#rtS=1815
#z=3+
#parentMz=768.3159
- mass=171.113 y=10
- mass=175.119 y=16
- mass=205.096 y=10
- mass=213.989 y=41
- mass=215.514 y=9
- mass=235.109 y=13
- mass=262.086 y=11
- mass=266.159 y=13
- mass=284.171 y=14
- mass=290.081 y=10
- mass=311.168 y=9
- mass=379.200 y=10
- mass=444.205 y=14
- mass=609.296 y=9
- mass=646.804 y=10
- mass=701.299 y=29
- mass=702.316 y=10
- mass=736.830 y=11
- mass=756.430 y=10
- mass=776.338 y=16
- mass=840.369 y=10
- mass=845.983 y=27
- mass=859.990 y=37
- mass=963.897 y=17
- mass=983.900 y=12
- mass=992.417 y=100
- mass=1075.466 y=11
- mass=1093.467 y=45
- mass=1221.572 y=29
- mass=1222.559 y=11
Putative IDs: {"GDFGSC[Carbamidomethyl]EEEAKTYQEQC[Carbamidomethyl]HK": "99%"}
Molecular formula: C94H139N27O37S2
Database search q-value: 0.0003
Protein match: N-alpha-acetyltransferase 15, NatA auxiliary subunit (DPMN_159697, A0A9D4IN35)
Neutral mass: 2301.926 Da
Order not fixed by the main ion series: G1-G4, S5-C6, Y13-Q14, E15-Q16, H18-K19
Peak annotations:
284.171	y2
444.205	y3
701.299	y5
992.417	y7
1093.467	y8
1221.572	y9
646.804	y10++
840.369	y13++
963.897	y15++
266.159	y2-H2O
1075.466	y8-H2O
702.316	y11-H2O++
983.900	y16-NH3++
205.096	int(FG)
262.086	int(C[Carbamidomethyl]E-CO)
290.081	int(C[Carbamidomethyl]E)

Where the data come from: The sample was obtained from Dreissena polymorpha. Proteolysis was carried out with trypsin. Note that the instrument was Q Exactive.